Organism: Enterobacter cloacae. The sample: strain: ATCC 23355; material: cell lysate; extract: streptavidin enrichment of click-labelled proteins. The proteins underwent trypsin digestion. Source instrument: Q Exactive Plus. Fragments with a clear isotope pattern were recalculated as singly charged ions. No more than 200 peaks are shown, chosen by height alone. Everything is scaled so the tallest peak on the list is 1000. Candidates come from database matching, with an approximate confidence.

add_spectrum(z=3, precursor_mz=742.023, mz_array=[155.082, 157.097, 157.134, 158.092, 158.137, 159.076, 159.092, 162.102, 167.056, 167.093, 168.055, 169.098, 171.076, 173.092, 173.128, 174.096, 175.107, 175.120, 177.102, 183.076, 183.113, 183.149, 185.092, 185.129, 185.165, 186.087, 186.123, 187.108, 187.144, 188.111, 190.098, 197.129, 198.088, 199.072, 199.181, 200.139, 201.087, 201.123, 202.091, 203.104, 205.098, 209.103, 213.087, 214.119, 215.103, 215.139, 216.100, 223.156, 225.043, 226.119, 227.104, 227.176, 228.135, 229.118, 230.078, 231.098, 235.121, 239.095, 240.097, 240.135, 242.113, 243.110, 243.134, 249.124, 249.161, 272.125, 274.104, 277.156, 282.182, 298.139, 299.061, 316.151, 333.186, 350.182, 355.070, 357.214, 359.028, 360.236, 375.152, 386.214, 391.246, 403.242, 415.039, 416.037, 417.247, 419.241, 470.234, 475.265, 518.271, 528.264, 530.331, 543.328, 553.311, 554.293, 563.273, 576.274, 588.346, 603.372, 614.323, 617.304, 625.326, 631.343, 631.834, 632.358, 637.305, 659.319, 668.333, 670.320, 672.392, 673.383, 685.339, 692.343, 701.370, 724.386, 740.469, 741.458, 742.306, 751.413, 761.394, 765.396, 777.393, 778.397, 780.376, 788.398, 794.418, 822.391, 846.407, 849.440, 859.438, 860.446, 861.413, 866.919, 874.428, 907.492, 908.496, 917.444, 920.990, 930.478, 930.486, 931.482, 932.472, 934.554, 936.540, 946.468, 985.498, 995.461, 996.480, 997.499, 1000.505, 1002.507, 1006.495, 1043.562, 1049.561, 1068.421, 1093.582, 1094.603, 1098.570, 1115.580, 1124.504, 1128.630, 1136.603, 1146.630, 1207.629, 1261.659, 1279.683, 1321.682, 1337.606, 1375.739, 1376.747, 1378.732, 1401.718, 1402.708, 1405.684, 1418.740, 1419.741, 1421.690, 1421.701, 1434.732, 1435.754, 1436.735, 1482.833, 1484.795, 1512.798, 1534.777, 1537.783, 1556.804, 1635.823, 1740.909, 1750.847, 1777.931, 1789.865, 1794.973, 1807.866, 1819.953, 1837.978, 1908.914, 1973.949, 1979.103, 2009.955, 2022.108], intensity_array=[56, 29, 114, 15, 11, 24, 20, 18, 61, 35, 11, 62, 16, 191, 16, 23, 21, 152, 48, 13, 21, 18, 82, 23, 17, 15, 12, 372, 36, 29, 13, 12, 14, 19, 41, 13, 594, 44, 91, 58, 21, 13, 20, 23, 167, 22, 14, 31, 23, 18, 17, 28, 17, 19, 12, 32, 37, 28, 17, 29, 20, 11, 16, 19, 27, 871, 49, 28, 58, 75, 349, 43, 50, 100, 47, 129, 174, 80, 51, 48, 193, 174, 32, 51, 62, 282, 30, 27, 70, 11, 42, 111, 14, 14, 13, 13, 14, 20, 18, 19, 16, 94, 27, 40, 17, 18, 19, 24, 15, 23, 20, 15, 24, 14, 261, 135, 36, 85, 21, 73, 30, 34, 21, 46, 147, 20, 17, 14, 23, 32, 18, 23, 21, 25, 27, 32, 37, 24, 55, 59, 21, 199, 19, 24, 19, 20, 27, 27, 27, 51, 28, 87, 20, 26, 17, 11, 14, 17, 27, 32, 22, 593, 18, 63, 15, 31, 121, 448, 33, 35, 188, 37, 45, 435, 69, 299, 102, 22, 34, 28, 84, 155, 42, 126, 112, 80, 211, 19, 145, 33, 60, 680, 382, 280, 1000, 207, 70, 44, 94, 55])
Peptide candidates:
1. DVTTGDTLC[+57.0215]DPDH[+57.0215]PIILER	70%
Peak annotations: 1146.63 -> y9, 1807.87 -> y15, 187.11 -> a2, 1421.69 -> y11, 1635.82 -> y13, 1908.91 -> y16, 934.55 -> y7, 215.10 -> b2, 175.12 -> y1, 1750.85 -> y14, 1534.78 -> y12, 2009.96 -> y17, 298.14 -> b3-H2O, 1261.66 -> y10, 417.25 -> y3, 1789.87 -> y15-H2O, 375.15 -> internal TTGD, 274.10 -> internal TGD, 316.15 -> b3, 530.33 -> y4, 1128.63 -> y9-H2O, 188.11 -> a2 iso1, 996.48 -> y17-H2O++, 866.92 -> y14-H2O++, 617.30 -> internal PDH[+57.0215]PI, 158.09 -> y1-NH3